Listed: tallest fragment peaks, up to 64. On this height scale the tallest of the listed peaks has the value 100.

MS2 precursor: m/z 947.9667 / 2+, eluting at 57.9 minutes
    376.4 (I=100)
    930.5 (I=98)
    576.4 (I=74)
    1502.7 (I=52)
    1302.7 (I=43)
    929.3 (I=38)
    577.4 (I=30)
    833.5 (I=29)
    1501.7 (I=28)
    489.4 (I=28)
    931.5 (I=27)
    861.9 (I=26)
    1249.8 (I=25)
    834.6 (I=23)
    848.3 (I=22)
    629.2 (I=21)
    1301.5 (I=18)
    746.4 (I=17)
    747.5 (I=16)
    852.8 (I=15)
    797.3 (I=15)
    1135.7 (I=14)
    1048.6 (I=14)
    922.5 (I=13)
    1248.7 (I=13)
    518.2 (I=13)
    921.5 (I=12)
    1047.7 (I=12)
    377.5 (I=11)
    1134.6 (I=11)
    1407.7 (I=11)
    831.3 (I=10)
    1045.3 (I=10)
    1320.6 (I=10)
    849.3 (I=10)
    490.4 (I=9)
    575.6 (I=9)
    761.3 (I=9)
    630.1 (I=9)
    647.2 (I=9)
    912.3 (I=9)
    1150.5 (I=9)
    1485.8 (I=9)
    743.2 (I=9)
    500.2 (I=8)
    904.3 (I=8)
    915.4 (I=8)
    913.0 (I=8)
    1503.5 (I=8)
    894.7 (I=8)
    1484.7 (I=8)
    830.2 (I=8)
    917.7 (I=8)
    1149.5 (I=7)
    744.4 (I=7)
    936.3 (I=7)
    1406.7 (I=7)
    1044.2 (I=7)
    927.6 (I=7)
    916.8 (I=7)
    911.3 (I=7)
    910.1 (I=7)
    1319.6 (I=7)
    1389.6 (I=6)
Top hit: [Acetyl]-MENTENSVDSK[Acetyl]SIK[TMT6plex]
Chance of being right: 99%
Molecular formula: C75[13C]4H132N19[15N]O31S
Error: -0.2 ppm
Explained intensity: 66%
Cleavages seen: 10 of 13
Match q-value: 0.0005
Organism: Homo sapiens
Order taken from the database: E2-T4, V8-D9
Fragment assignments: 376.4: y1, 377.5: y1 iso1, 489.4: y2, 490.4: y2 iso1, 500.2: b4-18, 518.2: b4, 576.4: y3, 577.4: y3 iso1, 629.2: b5-18, 647.2: b5, 743.2: b6-18, 746.4: y4, 761.3: b6, 830.2: b7-18, 831.3: b7-17, 833.5: y5, 848.3: b7, 849.3: b7 iso1, 861.9: y13^2+, 929.3: b8-18, 930.5: y6-18, 1045.3: b9-17, 1047.7: y7, 1134.6: y8, 1149.5: b10, 1248.7: y9, 1301.5: b11-18, 1319.6: b11, 1389.6: b12-17, 1406.7: b12, 1501.7: b13-18, 1502.7: b13-17

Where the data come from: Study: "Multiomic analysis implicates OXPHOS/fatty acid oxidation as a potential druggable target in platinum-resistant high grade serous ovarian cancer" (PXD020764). This sample is of Homo sapiens origin. Recorded for this sample: material: cells; health: high grade serous ovarian cancer; extract: acetyl-lysine peptide enrichment (acetylome); multiplexed conditions: cell line pairs (platinum-sensitive and resistant), carboplatin 8 h, 24 h or vehicle, plus bridge channel. Proteins were subjected to digestion with trypsin. Note that the data were acquired on Orbitrap Fusion with CID fragmentation. The fragment scans are low resolution (about ±0.5 m/z).